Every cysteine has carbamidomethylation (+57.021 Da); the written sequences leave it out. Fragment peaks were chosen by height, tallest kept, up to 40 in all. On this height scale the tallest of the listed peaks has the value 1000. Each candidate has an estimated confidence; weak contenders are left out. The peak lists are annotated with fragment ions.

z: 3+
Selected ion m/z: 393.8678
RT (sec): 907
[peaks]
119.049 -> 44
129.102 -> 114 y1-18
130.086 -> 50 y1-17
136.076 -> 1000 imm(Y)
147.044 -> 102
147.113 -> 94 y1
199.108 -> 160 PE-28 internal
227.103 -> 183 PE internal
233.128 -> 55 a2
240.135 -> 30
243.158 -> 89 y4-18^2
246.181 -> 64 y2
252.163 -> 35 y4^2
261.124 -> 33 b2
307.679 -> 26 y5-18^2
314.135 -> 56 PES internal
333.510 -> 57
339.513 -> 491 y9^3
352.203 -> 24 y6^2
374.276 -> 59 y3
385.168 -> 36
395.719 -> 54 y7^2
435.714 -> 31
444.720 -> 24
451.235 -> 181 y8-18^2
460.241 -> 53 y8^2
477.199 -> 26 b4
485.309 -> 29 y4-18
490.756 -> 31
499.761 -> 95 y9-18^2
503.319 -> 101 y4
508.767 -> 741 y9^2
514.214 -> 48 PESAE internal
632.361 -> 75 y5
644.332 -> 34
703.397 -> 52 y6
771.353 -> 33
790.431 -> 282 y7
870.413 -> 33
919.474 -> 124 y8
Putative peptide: YPESAEEKVK
Certainty: 99%
Modified residues: none
Elemental formula: C52H82N12O19
Cleavages seen: 9 of 9
Neutral mass: 1178.582 Da
Order not fixed by the main ion series: none

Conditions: Conditions of this sample: run type: standard. The method of fragmentation was HCD. Source: synthetic peptides.